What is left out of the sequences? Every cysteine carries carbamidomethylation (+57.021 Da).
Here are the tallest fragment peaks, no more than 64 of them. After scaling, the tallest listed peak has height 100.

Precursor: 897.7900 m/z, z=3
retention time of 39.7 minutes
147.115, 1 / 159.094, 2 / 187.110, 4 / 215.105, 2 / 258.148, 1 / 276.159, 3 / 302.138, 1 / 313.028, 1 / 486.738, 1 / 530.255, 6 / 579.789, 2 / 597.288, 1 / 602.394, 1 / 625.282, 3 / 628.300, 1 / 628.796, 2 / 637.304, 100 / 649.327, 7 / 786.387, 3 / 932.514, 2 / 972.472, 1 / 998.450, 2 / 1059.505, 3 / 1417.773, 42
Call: [+42.0106]-KGMDKMIQDGKGDVTITNDGATILK
Assignment confidence: 0.60
Alternative assignments: something unlisted (confidence 0.40)
Measured neutral mass: 2690.348 Da
Fragment assignments:
m/z 147.115: y1
m/z 602.394: y6
m/z 932.514: y9
m/z 1417.773: y14

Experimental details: organism=Homo sapiens. Note that fragmentation was by HCD.